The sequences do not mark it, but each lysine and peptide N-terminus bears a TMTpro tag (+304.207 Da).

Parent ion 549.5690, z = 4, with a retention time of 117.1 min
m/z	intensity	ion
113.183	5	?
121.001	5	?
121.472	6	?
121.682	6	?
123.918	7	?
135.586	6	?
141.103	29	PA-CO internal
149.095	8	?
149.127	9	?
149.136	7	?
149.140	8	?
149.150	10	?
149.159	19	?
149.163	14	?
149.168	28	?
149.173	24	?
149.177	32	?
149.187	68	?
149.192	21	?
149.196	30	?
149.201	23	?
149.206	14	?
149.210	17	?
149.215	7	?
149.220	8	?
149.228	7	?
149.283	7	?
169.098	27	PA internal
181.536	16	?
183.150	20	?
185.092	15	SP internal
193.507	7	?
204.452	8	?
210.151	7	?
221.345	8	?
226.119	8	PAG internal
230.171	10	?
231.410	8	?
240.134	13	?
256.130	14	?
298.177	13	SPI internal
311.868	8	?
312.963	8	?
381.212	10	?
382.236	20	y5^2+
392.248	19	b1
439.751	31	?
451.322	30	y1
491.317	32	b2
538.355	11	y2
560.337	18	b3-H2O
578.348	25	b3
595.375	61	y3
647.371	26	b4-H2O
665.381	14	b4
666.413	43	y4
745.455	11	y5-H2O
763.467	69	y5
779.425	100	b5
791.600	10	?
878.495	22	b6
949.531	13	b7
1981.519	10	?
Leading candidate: SVSSNVASVSPIPAGSK
Reliability: confident
Calculated mass: 2194.2454 Da | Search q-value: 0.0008 | Taxon: Mus musculus | Precursor neutral mass: 2194.247 Da | Stretches of unproven order: S8-I12

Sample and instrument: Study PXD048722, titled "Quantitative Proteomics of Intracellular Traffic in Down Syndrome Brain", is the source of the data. Sample origin: Mus musculus. Sample details: strain: Ts65Dn x B6C3F1 offspring; material: cerebral cortex synaptic fraction; extract: Triton-insoluble synaptic fraction. Proteins were subjected to digestion with trypsin. Measured on Orbitrap Fusion.